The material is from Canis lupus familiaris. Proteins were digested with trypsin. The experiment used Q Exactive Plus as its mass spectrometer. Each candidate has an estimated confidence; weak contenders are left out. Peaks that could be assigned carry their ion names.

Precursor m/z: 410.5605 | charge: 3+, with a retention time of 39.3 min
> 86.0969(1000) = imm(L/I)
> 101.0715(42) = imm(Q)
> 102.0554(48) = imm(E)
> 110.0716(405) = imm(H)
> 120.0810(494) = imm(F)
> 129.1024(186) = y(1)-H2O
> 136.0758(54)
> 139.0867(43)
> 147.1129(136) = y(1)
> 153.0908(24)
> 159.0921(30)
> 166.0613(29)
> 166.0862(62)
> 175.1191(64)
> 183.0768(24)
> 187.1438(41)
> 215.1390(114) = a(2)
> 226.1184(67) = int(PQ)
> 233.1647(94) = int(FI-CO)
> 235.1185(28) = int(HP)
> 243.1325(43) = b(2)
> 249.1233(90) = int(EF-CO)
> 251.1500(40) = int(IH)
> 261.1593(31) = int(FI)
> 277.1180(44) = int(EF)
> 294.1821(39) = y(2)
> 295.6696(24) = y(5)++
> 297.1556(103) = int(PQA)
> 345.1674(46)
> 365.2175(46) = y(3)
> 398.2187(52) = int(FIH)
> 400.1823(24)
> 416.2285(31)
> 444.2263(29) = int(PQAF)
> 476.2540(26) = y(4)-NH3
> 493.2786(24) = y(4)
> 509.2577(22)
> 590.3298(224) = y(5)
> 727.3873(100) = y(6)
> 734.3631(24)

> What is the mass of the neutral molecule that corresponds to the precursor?
M = (m/z − 1.00728) × 3 = 1228.660 Da.

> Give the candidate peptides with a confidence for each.
IEFIHPQAFK
Match probability: 99%

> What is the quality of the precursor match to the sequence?
The error is -0.6 ppm, given a calculated m/z of 410.5608.

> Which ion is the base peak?
m/z 86.0969 is imm(L/I): the immonium ion of leucine or isoleucine.

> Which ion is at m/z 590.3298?
At m/z 590.3298 the ion is y(5), which denotes the last 5 residues (PQAFK), charge 1+.

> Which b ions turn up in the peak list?
b2.